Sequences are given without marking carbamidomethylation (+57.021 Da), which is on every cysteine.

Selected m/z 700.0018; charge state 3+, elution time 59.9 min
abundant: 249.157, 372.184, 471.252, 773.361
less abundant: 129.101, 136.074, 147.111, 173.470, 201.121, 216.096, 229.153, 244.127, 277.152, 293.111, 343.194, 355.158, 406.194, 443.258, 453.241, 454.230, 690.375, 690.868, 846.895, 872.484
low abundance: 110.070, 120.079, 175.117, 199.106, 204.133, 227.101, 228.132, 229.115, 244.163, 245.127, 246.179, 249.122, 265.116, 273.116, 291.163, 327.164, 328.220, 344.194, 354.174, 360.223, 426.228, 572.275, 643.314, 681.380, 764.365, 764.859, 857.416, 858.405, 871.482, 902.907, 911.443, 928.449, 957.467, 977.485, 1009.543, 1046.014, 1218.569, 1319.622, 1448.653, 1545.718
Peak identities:
mz,ion
120.079,imm(F)
129.101,y1-H2O
136.074,imm(Y)
147.111,y1
229.153,y2-NH3
246.179,y2
249.157,a2
277.152,b2
354.174,internal ENK-H2O
372.184,internal ENK
406.194,b3
773.361,y13++
846.895,y14++
902.907,y15-NH3++
1218.569,y10
1319.622,y11
1448.653,y12
1545.718,y13
Possible peptides:
1) IYEFPETDDEEENKIVK [0.99]
Molecular formula: C93H140N20O35
Monoisotopic mass: 2096.9790 Da
Share of listed intensity explained: 38%
Observed mass: 2096.984 Da
Order taken from the database: I1-Y2, D8-I15

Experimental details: Species: Labeo rohita. The sample: material: intestine tissue; treatment: vehicle (PBS injection); time: 48 hours post infection. Digestion was done with trypsin. Fragmentation by HCD; spectra measured on Orbitrap Fusion.